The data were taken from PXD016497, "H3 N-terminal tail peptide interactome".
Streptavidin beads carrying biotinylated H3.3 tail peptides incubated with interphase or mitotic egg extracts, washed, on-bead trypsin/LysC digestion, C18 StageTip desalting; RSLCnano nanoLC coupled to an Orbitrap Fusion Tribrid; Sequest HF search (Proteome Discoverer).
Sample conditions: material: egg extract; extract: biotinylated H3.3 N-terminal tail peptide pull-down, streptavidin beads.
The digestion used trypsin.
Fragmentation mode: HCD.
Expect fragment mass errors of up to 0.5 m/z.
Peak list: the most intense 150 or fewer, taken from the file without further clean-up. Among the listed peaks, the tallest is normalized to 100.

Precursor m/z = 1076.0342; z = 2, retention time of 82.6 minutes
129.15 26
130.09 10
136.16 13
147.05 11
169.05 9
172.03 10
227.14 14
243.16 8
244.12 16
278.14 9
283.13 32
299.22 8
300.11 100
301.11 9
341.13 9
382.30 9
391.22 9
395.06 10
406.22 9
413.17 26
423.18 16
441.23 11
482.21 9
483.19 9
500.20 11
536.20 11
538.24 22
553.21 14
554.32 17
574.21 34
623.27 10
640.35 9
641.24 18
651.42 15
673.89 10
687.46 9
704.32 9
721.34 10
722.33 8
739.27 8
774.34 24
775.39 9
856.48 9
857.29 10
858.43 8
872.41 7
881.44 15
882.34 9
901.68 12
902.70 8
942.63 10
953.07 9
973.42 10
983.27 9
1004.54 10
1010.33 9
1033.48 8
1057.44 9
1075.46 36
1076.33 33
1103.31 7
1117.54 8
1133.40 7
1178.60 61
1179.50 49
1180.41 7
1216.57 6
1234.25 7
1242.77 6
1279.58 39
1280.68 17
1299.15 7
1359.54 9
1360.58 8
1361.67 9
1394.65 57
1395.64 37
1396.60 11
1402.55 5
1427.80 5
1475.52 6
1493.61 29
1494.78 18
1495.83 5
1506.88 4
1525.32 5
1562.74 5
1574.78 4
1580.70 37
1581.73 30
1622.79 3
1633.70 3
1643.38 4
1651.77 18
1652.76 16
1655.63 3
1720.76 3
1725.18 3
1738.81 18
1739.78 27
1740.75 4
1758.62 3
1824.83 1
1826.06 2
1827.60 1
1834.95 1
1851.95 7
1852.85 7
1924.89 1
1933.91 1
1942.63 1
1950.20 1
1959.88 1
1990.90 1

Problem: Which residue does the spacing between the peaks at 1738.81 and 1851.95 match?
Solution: Gap 113.14: leucine or isoleucine (L/I), residue mass 113.08.

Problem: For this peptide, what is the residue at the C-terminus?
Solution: That is lysine (K).

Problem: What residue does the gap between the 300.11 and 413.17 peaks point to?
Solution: A gap of 113.06 fits leucine or isoleucine (L/I), residue mass 113.08.

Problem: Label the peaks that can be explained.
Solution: 300.11 (b3); 1178.60 (y10); 1394.65 (y12); 1179.50 (y10 iso1); 1279.58 (y11); 1580.70 (y14); 1395.64 (y12 iso1); 283.13 (b3-NH3); 1581.73 (y14 iso1); 1493.61 (y13); 129.15 (y1-H2O); 413.17 (b4); 538.24 (y4); 1651.77 (y15); 1738.81 (y16); 641.24 (b7-NH3); 1494.78 (y13 iso1); 1280.68 (y11 iso1); 554.32 (b6-NH3); 1652.76 (y15 iso1); 651.42 (y5); 881.44 (y7); 553.21 (b6-H2O); 500.20 (b5); 147.05 (y1); 172.03 (b2); 973.42 (b10); 483.19 (b5-NH3); 882.34 (y7 iso1); 391.22 (y3); 278.14 (y2); 482.21 (b5-H2O); 640.35 (b7-H2O or y11^2); 1010.33 (y8); 739.27 (b8-H2O); 872.41 (b9); 1852.85 (y17 iso1); 1851.95 (y17); 1562.74 (y14-H2O); 1633.70 (y15-H2O); 1720.76 (y16-H2O); 1834.95 (y17-NH3)

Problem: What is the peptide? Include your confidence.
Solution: NGQLSASVDTPAETELFLMK
Chance of being right: 0.99
Also possible: none close

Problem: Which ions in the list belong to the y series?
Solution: y1, y2, y3, y4, y5, y7, y8, y10, y11, y12, y13, y14, y15, y16 and y17.